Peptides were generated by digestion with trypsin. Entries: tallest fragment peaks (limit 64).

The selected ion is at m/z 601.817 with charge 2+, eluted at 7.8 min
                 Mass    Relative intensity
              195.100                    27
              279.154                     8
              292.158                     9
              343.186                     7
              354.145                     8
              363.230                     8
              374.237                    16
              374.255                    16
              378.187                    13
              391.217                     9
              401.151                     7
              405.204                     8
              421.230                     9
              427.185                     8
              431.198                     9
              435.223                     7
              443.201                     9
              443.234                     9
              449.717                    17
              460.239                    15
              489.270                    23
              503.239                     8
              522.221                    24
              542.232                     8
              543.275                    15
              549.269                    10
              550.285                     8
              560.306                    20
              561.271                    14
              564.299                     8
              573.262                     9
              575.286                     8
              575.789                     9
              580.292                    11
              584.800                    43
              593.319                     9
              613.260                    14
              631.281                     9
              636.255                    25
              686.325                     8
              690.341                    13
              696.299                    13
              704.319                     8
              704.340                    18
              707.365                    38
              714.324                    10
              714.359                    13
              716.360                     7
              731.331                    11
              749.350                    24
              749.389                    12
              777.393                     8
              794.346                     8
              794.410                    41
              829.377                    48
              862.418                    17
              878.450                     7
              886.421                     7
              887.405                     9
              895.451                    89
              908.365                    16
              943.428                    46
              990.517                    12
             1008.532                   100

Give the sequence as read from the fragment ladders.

Precursor m/z 601.817, charge 2+, neutral mass 1201.619 Da.

y-ion series, C-terminus onward, starting at 19.018 (water plus a proton):
y? 374.237: +355.219 = a gap, left open
y? 489.270: +115.033 = D
y? 560.306: +71.036 = A
y? 707.365: +147.059 = F
y? 794.410: +87.045 = S
y? 895.451: +101.041 = T
y? 1008.532: +113.081 = L/I
Gap from the last y ion to MH+: 194.09 = perhaps G + H, or P + P (order unknown)

b series read N-terminus first; origin at a proton (1.007):
b? 714.359: +713.352 = a gap, left open
b? 829.377: +115.018 = D
b? 943.428: +114.051 = N
MH+ - H2O - last b ion: 241.19 = perhaps K + L/I (order unknown)

Reading, N- to C-terminus: [194.09]LTSFADN[241.19] (unresolved stretches are given as masses). Read L as L or I.

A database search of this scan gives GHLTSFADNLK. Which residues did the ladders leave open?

GH accounts for the 194.09 gap (calc. 194.080).
LK accounts for the 241.19 gap (calc. 241.179).
The peptide's calculated mass is 1201.609 Da.

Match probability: 0.99
Peak identities:
1008.532	y9
895.451	y8
829.377	b8
943.428	b9
794.410	y7
707.365	y6
489.270	y4
560.306	y5
374.237	y3
543.275	y5-NH3
690.341	y6-NH3
714.359	b7
990.517	y9-H2O
391.217	b4-H2O
564.299	y10-H2O++
777.393	y7-NH3